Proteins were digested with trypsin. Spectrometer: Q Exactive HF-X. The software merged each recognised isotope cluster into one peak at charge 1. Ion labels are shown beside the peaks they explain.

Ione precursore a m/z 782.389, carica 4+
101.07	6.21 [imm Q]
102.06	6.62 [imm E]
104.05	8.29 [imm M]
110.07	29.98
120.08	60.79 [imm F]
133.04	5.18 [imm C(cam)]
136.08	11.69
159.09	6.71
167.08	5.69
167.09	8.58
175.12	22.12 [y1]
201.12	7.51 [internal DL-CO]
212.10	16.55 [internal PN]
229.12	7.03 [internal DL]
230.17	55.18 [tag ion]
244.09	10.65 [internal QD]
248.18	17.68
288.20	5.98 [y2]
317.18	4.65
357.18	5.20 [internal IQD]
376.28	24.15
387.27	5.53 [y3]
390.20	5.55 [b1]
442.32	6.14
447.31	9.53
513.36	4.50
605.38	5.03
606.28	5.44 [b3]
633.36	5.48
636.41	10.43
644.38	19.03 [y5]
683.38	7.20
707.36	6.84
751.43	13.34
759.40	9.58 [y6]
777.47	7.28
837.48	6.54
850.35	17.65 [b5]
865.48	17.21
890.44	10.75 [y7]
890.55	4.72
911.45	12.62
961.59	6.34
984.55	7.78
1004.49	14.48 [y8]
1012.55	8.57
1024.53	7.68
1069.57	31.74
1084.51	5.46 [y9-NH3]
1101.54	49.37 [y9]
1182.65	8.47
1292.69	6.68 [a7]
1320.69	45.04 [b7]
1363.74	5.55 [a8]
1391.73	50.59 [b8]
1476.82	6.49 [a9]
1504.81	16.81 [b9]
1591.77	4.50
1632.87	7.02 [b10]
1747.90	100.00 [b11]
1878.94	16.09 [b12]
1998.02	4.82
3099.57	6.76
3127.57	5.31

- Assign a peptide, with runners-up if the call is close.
  (tmt)-C(cam)SEEDLK(tmt)AIQDMFPNMDQEVIR
Est. probability: 99%